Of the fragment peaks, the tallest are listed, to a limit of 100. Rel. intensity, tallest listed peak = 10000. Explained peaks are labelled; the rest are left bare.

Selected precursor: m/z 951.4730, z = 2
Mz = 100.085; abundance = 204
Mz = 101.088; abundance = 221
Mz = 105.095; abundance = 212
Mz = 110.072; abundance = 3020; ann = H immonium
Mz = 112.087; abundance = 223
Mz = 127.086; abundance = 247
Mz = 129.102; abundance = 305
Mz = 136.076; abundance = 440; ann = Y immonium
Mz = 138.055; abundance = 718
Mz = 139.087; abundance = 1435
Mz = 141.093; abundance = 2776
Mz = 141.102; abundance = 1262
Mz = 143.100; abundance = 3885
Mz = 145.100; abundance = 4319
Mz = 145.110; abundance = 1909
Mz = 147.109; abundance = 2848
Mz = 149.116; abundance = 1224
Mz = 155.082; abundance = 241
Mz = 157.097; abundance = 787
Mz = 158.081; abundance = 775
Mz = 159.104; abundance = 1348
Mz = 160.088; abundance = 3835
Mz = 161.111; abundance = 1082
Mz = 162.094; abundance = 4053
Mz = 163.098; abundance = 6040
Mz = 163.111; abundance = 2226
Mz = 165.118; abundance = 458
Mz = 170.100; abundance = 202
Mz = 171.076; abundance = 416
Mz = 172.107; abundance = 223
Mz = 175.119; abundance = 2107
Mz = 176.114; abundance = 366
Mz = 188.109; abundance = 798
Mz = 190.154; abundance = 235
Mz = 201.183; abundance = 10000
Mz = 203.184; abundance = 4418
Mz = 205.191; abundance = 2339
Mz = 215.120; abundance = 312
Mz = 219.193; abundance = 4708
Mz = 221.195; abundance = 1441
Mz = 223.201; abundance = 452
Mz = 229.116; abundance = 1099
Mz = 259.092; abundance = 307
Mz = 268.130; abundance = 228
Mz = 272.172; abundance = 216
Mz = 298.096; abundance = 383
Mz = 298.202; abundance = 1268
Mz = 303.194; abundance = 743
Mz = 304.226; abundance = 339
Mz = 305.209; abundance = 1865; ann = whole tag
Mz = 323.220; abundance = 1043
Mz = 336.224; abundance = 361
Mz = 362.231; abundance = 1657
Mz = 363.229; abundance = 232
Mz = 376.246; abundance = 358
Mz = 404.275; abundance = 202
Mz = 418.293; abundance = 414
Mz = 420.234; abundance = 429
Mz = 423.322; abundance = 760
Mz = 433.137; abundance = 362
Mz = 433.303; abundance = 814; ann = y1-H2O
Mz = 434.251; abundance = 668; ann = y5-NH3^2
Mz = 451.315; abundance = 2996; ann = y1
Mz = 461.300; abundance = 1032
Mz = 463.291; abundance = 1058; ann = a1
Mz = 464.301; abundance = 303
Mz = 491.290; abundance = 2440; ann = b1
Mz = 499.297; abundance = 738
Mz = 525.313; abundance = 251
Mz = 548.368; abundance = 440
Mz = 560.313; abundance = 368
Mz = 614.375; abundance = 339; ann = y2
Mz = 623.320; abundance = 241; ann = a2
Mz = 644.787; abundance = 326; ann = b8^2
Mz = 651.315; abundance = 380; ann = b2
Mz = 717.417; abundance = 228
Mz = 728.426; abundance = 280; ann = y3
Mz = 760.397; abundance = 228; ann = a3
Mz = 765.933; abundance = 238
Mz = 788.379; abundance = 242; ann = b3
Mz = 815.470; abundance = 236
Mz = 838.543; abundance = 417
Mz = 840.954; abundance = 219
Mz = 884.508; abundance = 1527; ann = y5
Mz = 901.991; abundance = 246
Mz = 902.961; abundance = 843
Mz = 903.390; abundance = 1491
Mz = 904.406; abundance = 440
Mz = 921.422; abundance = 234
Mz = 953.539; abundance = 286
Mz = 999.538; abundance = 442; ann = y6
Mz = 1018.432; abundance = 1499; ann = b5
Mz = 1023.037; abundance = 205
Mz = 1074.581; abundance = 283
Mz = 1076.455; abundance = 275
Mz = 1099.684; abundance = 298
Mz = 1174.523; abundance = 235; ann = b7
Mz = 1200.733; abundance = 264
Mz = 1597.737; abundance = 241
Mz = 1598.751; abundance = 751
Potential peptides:
1. (+304.21)-WC(+57.02)HDN(+0.98)GVNYK(+304.21) (very likely)
Error: -1.9 ppm
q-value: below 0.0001
Protein match: Fibronectin (FN1, P02751)
Protein positions: 2341-2350
Observed mass: 1900.931 Da

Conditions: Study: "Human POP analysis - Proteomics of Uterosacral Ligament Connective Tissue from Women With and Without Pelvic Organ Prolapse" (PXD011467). Species: Homo sapiens. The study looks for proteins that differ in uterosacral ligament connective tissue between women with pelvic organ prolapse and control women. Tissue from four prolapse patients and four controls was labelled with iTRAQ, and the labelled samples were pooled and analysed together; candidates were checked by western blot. Sample details: material: uterosacral ligament connective tissue. The proteins had been digested by trypsin. Mass spectrometer: Q Exactive.